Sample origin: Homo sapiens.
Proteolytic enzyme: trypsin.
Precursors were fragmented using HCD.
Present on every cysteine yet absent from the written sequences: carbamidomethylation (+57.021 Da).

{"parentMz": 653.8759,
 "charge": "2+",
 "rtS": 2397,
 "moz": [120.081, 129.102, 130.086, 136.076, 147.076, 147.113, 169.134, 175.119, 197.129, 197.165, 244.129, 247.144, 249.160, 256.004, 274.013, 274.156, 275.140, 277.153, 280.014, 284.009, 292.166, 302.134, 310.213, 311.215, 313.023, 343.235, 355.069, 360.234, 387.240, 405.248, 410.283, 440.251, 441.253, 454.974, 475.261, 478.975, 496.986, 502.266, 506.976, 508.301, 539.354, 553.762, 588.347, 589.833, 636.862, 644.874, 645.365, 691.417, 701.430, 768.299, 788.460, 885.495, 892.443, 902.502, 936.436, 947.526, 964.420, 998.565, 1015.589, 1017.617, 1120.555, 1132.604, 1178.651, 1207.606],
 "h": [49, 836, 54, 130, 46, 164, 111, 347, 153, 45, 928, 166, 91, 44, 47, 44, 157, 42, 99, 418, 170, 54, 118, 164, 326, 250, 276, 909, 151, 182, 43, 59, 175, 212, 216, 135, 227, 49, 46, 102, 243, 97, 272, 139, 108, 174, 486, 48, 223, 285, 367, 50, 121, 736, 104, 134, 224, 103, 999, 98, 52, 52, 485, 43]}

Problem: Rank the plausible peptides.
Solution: {"KYLNSILN[Deamidated]GKR": "firm"}

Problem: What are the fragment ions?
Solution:
y1	175.119
y3	360.234
y4	475.261
y5	588.347
y6	701.430
y7	788.460
y8	902.502
y9	1015.589
y9²⁺	508.301
y10	1178.651
y10²⁺	589.833
b2	292.166
b3	405.248
b8	947.526
y9-NH3	998.565
b2-H2O	274.156
b2-NH3	275.140
b3-H2O	387.240
b4-NH3	502.266
prec-H2O²⁺	644.874
prec-NH3²⁺	645.365
int(YL-CO)	249.160
int(YL)	277.153
imm(Y)	136.076

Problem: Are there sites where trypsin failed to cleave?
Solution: Yes: after K1 and K10 (2 in all).

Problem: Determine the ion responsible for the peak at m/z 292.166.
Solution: At m/z 292.166 the ion is b2, which denotes the first 2 residues (KY), charge 1+.